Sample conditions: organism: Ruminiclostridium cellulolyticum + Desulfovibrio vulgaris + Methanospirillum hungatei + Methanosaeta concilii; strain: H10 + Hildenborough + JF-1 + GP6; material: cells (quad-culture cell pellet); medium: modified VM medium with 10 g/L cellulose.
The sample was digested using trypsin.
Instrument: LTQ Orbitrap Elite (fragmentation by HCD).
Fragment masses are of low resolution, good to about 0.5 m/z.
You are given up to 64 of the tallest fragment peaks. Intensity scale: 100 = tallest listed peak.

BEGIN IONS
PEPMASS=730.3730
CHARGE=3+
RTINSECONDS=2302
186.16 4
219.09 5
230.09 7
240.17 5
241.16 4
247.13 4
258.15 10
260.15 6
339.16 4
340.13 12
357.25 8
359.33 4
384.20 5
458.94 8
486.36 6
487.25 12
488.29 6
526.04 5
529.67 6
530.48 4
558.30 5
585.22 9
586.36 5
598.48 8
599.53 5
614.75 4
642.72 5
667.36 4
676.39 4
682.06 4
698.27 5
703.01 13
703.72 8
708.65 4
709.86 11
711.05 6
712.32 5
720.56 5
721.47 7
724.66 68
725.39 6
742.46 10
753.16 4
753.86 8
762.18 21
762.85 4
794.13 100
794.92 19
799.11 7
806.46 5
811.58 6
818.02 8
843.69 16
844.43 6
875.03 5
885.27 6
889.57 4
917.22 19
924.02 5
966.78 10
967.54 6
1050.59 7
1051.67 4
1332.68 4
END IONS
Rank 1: QEVFVPAGWTGKM[Oxidation]PNGDVIK - 85%
Modifications: oxidation on M13; Formula: C99H153N25O29S; Explained intensity: 44%; Bond coverage: 10 of 19; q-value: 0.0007; Measured neutral mass: 2188.097 Da; Stretches of unproven order: Q1-E2, P6-A7, G8-T10, G11-K12, P14-D17, I19-K20
What each peak is:
a2	230.09
b2-H2O	240.17
b2	258.15
y2	260.15
b3-H2O	339.16
b3-NH3	340.13
b3	357.25
y3	359.33
b4-H2O	486.36
b4-NH3	487.25
b10++	558.30
b5-H2O	585.22
y13++	709.86
y7-NH3	725.39
y7	742.46
y15++	794.13
y16++	843.69
y8	889.57
y17++	917.22
y18++	966.78